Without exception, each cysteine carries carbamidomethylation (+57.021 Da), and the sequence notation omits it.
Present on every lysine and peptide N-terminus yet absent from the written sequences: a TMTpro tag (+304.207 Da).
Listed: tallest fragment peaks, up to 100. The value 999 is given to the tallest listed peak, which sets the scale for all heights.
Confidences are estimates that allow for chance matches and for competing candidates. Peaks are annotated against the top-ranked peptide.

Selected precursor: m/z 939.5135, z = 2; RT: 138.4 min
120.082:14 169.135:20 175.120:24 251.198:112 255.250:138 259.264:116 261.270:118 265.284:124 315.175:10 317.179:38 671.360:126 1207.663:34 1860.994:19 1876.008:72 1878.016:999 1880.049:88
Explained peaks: 175.120 y1 +R | 671.360 y5 | 1207.663 b9 | 1878.016 p | 120.082 imm F
Top hit: QAASGFLLDPVWNR
Probability correct: 0.60
Close rivals: none of these - 0.40
Measured neutral mass: 1877.012 Da

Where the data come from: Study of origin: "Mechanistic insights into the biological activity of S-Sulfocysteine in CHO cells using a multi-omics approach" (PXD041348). Species: Cricetulus griseus. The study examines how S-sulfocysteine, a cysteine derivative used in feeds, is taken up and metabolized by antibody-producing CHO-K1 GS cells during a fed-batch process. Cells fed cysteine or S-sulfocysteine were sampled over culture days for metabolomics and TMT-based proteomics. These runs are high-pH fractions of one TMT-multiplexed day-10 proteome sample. Sample details: run type: fraction series; strain: CHO-K1 GS; material: cells; extract: tryptic peptides, high pH reversed-phase fraction; fraction: fraction 4. Peptides were generated by digestion with trypsin. Note that the instrument was timsTOF Pro.